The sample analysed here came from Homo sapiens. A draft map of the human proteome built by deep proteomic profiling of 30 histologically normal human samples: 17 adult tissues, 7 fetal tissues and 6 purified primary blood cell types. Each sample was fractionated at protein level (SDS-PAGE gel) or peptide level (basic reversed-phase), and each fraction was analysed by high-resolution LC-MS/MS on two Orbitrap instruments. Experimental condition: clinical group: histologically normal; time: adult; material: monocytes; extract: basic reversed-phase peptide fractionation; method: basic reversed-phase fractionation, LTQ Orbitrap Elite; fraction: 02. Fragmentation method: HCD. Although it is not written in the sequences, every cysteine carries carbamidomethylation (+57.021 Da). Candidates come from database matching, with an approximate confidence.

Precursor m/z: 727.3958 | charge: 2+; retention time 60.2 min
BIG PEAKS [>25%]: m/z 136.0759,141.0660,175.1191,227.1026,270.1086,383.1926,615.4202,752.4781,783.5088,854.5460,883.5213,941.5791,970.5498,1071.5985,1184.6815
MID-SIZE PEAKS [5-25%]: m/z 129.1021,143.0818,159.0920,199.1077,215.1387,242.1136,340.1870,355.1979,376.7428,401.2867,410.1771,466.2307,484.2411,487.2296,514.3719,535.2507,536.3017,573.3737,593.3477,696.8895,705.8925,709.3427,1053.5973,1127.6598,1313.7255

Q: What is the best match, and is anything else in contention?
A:
- [+43.0058]-PELTSMHTLLLR, probability 99%

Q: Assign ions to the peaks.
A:
ion	m/z
b1	141.07
y1	175.12
internal LT	215.14
a2	242.11
b2	270.11
a3	355.20
y6^2	376.74
b3	383.19
y3	401.29
b4-H2O	466.23
b4	484.24
y4	514.37
y9^2	536.30
y5	615.42
y6	752.48
y7	883.52
y8	970.55
y9-H2O	1053.60
y9	1071.60
y10	1184.68
y11	1313.73

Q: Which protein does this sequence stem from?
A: Myeloperoxidase (MPO, P05164), residues 410 to 421.

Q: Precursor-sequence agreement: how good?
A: The mass error is +0.8 ppm, as the calculated m/z is 727.3952.

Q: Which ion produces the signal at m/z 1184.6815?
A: The peak at m/z 1184.6815 belongs to y10, i.e. the last 10 residues (LTSMHTLLLR), charge 1+.